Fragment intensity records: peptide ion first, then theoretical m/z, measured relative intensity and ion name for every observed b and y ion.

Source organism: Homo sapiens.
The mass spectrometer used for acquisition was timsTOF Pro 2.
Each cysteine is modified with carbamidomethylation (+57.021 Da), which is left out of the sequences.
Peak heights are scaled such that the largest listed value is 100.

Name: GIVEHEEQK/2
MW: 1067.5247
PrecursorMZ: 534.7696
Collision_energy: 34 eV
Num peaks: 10
270.1812 75 b3
275.1714 68 y2
404.2140 94 y3
533.2566 70 y4
536.2827 100 b5
665.3253 82 b6
670.3155 80 y5
794.3679 77 b7
799.3581 92 y6
898.4265 89 y7

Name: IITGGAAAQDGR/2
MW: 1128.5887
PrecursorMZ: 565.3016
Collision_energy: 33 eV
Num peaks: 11
227.1754 61 b2
232.1404 40 y2
347.1674 40 y3
475.2260 25 y4
546.2631 40 y5
617.3002 35 y6
688.3373 33 y7
745.3588 41 y8
802.3802 70 y9
903.4279 100 y10
1016.5120 14 y11

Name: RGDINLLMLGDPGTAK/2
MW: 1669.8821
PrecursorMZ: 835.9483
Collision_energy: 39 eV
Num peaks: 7
329.1568 73 b3
473.2718 100 y5
669.3679 95 b6
889.4448 97 y9
913.4924 53 b8
1198.6249 34 b11
1524.7839 43 b15

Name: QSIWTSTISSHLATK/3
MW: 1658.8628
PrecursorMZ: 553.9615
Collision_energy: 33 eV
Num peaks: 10
319.1976 70 y3
329.1819 41 b3
428.7480 99 y8^2
432.2816 63 y4
569.3406 61 y5
573.3117 81 y11^2
656.3726 61 y6
743.4046 100 y7
856.4887 86 y8
1145.6161 80 y11

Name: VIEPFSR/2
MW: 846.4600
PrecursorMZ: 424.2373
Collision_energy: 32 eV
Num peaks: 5
262.1510 96 y2
409.2194 16 y3
506.2722 100 y4
635.3148 20 y5
748.3988 24 y6

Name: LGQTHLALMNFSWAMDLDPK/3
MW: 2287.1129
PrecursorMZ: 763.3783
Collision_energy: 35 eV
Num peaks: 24
359.1925 27 y3
472.2766 48 y4
483.2655 62 b9^2
540.2869 60 b10^2
587.3035 60 y5
605.2841 40 y10^2
613.8212 40 b11^2
650.3621 54 b6
657.3372 60 b12^2
718.3440 68 y6
721.3992 100 b7
784.3678 55 y13^2
785.8954 18 b14^2
789.3811 73 y7
834.4832 67 b8
851.4156 30 b15^2
944.9579 51 y16^2
965.5237 35 b9
975.4604 51 y8
1062.4924 71 y9
1079.5667 43 b10
1209.5609 34 y10
1226.6350 64 b11
1313.6671 10 b12

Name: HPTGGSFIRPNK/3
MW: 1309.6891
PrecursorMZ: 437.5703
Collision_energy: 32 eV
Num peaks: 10
235.1190 56 b2
336.1666 43 b3
358.2085 88 y3
450.2096 42 b5
514.3096 73 y4
627.3937 47 y5
774.4621 100 y6
861.4941 70 y7
975.5370 54 y9
1076.5847 27 y10

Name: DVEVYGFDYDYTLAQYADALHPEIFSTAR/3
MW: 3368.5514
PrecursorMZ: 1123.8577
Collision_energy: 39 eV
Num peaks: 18
344.1452 68 b3
434.2358 63 y4
443.2137 100 b4
606.2770 42 b5
621.3355 75 y11^2
663.2985 82 b6
795.8992 66 y14^2
810.3668 25 b7
895.4470 75 y16^2
920.4836 20 y8
1141.5580 74 y20^2
1223.0897 53 y21^2
1280.6031 34 y22^2
1354.1373 39 y23^2
1464.1798 36 y25^2
1513.7140 49 y26^2
1578.2352 62 y27^2
1651.7163 70 b14

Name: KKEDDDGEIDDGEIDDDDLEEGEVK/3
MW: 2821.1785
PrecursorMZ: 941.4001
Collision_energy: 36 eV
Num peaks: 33
432.2453 63 y4
459.1960 54 b8^2
561.2878 62 y5
573.2515 8 b10^2
630.7650 76 b11^2
659.2757 50 b12^2
688.8068 74 y12^2
690.3304 49 y6
723.7970 72 b13^2
753.3281 67 y13^2
780.3390 48 b14^2
781.8389 89 y14^2
788.3421 22 b7
803.4146 44 y7
837.8525 58 b15^2
839.3523 54 y15^2
895.3660 42 b16^2
917.3847 51 b8
918.4415 38 y8
1030.4688 40 b9
1046.4398 66 y19^2
1066.9349 100 b19^2
1131.4562 80 b20^2
1145.4957 38 b10
1148.4954 46 y10
1161.4668 46 y21^2
1195.9775 85 b21^2
1224.4883 68 b22^2
1263.5223 35 y11
1347.5491 39 y24^2
1376.6063 26 y12
1446.5867 10 b13
1677.6974 9 y15